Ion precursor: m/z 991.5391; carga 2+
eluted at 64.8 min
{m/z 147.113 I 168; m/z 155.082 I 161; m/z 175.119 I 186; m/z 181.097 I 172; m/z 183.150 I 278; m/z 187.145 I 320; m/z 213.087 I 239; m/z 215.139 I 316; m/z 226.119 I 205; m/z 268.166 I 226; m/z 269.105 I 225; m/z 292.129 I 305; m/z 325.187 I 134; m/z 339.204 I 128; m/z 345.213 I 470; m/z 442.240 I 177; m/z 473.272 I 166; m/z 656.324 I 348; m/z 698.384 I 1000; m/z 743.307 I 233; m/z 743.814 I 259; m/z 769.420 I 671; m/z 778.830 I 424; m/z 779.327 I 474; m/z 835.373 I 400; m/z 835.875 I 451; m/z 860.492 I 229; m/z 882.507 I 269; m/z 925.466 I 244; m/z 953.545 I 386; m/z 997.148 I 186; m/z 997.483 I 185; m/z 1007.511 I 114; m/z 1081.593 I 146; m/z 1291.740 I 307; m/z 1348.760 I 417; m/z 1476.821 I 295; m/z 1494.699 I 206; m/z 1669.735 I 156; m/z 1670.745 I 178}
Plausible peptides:
1. TLYQGAGPLQAIAPQGAPTK (near certain)
PTMs: none; Chemical formula: C89H144N24O27; Monoisotopic mass: 1981.0633 Da; Share of listed intensity explained: 52%; From protein: Roquin-1 (Rc3h1, Q4VGL6); Position in protein: 886-905; Species: Mus musculus; Measured neutral mass: 1981.064 Da; Order not shown by the fragments: T1-L2, Y3-Q4, G5-A6, P8-L9, P14-Q15, G16-A17, P18-T19
Marked peaks:
m/z 147.113: y1
m/z 345.213: y3
m/z 473.272: y5
m/z 698.384: y7
m/z 769.420: y8
m/z 882.507: y9
m/z 953.545: y10
m/z 1081.593: y11
m/z 1291.740: y13
m/z 1348.760: y14
m/z 1476.821: y16
m/z 215.139: b2
m/z 187.145: a2
m/z 155.082: internal GP
m/z 226.119: internal PQ
m/z 268.166: internal GPL
m/z 292.129: internal YQ
m/z 339.204: internal PLQ

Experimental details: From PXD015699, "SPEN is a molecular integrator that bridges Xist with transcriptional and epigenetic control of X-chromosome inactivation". Derived from Mus musculus. The sample: material: nuclear extract; extract: GFP-trap immunoprecipitate. Proteins were cut into peptides with trypsin. Spectra from Q Exactive HF-X, fragmentation method HCD.